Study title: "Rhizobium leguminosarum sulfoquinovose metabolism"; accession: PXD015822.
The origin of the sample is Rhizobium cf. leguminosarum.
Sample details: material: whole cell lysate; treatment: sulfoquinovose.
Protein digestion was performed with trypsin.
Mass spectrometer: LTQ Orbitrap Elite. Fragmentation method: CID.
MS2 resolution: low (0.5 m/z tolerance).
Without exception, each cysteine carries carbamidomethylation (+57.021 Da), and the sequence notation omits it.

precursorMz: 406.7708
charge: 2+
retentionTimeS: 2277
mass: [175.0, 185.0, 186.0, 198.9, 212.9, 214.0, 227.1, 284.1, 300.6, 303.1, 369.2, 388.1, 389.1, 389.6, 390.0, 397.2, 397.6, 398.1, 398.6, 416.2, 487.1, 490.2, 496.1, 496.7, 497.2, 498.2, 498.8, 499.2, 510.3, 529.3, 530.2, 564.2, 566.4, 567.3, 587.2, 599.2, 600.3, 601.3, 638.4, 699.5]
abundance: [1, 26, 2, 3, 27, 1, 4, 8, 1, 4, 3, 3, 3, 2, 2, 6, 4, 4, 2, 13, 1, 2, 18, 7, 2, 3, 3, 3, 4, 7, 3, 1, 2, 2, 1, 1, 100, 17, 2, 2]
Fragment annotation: 303.1 -> y2 +QR, 416.2 -> y3 +I, 529.3 -> y4 +L, 600.3 -> y5 +A, 699.5 -> y6 +V, 212.9 -> b2 +IV, 284.1 -> b3 +A, 397.2 -> b4 +L, 510.3 -> b5 +I, 638.4 -> b6 +Q, 185.0 -> a2, 369.2 -> a4, 530.2 -> y4 iso1, 601.3 -> y5 iso1
Top hit: IVALIQR
Chance of being right: 99%
Other possibilities: none in contention
Modifications: none
Elemental formula: C37H69N11O9
Monoisotopic mass: 811.5280 Da
Error: -1.1 ppm
Intensity explained: 74%
Cleavages seen: 6 of 6
Neutral mass: 811.527 Da